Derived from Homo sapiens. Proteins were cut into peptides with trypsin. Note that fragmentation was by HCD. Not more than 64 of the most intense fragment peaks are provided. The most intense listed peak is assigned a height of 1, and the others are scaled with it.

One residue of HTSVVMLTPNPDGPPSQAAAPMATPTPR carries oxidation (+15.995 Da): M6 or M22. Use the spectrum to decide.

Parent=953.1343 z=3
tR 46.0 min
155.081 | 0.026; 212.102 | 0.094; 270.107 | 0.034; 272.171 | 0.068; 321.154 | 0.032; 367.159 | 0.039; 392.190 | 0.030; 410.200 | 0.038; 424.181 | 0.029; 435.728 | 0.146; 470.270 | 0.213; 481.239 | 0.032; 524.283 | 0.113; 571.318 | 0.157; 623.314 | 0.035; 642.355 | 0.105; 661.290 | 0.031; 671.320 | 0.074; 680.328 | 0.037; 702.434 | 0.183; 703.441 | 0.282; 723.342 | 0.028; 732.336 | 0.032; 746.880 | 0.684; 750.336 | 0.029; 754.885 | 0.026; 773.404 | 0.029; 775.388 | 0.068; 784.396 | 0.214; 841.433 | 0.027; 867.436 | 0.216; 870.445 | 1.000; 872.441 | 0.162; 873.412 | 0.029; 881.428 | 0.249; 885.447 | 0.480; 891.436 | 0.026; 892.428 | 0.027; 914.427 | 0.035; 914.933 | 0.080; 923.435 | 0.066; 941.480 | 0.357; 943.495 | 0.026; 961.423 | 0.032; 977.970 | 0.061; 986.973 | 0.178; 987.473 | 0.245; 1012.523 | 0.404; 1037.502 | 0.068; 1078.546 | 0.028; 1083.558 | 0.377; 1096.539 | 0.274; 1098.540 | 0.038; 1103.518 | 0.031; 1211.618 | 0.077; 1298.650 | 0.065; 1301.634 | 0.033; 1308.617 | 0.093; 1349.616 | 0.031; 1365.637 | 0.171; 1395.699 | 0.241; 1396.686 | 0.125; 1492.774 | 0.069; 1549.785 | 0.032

Answer: M6 (HTSVVM[Oxidation]LTPNPDGPPSQAAAPMATPTPR). Checked against y15^2 at 746.880, y8 at 870.445 and b8 at 885.447: M6 fits, no fit for M22.

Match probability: 0.99
Annotation:
m/z 155.08: internal GP
m/z 212.10: internal PN
m/z 270.11: internal PDG
m/z 272.17: y2
m/z 367.16: internal PDGP
m/z 410.20: internal TPNP
m/z 424.18: internal PNPD
m/z 435.73: y8^2
m/z 470.27: y4
m/z 481.24: internal PPSQA
m/z 524.28: b5
m/z 571.32: y5
m/z 642.36: y6
m/z 671.32: b6
m/z 723.34: b14-17^2
m/z 746.88: y15^2
m/z 773.40: y7
m/z 775.39: y16^2
m/z 784.40: b7
m/z 867.44: b8-18
m/z 870.45: y8
m/z 881.43: y18^2
m/z 885.45: b8
m/z 914.43: b18-18^2
m/z 914.93: b18-17^2
m/z 923.44: b18^2
m/z 941.48: y9
m/z 977.97: y20-18^2
m/z 986.97: y20^2
m/z 987.47: y20^2 isotope
m/z 1012.52: y10
m/z 1037.50: y21^2
m/z 1078.55: b10-18
m/z 1083.56: y11
m/z 1096.54: b10
m/z 1211.62: y12
m/z 1298.65: y13
m/z 1301.63: y26-17^2
m/z 1308.62: b12
m/z 1365.64: b13
m/z 1395.70: y14
m/z 1492.77: y15
m/z 1549.79: y16